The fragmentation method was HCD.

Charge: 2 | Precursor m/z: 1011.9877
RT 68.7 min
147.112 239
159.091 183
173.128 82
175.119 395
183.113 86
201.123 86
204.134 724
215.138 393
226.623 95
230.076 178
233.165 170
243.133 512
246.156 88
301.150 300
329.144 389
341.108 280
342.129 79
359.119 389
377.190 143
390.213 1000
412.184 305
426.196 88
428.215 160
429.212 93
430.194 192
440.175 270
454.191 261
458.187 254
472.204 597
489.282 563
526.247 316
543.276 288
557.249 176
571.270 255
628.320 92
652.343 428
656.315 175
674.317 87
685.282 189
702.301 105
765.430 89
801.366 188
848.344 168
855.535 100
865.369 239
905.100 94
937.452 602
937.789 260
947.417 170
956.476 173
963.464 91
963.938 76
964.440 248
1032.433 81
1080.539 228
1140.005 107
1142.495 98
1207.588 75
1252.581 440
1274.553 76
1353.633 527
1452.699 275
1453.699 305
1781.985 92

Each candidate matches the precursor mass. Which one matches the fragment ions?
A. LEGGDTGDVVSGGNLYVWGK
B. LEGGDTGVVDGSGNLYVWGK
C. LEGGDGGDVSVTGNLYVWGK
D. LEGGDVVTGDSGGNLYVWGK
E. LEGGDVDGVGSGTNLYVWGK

D

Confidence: almost certain, 99%
Fragment matches:
147.11,y1
159.09,immonium W
173.13,int. VT-CO
183.11,int. VT-H2O
201.12,int. VT
204.13,y2
215.14,a2
230.08,int. GGD
243.13,b2
329.14,int. GGDV
359.12,int. EGGD
390.21,y3
454.19,b5-H2O
472.20,b5
489.28,y4
543.28,a6
571.27,b6
652.34,y5
765.43,y6
1080.54,y10
1252.58,y12
1353.63,y13
1452.70,y14
1453.70,y14 M+1